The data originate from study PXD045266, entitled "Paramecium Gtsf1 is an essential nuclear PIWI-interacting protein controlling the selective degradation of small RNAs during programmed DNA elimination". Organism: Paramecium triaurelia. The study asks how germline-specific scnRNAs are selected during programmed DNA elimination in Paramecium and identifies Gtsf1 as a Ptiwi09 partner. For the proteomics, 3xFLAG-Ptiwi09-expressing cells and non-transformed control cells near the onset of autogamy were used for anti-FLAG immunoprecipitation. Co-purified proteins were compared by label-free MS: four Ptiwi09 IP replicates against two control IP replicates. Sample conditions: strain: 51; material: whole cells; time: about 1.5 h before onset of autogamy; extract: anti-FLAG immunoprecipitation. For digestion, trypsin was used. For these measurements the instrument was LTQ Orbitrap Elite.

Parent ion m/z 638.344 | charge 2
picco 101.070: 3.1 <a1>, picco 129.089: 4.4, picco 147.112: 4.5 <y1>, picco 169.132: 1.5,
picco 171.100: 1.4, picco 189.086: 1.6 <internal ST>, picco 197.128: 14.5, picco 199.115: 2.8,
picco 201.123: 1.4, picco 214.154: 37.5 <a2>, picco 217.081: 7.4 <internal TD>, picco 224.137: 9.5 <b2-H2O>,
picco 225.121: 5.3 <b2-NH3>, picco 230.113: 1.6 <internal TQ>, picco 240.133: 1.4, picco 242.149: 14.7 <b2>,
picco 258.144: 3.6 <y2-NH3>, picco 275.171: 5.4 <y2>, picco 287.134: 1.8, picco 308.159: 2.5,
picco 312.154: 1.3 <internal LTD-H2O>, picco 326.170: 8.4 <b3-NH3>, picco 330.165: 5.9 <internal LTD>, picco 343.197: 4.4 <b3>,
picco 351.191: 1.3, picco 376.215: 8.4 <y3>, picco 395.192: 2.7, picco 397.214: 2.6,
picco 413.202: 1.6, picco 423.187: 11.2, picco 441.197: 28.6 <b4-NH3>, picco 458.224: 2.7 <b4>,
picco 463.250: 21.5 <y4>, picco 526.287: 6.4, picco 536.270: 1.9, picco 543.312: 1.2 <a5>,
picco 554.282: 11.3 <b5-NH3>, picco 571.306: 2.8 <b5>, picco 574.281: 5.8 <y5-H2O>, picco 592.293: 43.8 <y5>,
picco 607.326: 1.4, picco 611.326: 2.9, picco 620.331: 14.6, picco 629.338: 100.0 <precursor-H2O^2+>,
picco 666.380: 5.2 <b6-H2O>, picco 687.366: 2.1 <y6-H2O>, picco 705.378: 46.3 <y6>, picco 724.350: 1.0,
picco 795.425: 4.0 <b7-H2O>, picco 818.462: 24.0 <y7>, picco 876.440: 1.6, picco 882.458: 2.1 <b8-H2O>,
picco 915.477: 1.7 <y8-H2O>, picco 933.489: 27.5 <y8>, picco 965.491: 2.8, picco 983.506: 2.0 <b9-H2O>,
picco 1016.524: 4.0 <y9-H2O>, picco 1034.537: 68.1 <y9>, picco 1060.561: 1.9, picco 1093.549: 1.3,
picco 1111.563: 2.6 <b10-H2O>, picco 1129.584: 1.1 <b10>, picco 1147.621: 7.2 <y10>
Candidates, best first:
#1 QLTDLIESTQK [almost certain, 99%]
Elemental formula: C54H94N14O21
Monoisotopic mass: 1274.6718 Da
Protein match: Heat shock protein 70 (POCTA_138.1.T1210008, A0A8S1XH90)
Neutral mass: 1274.673 Da
Order not fixed by the main ion series: none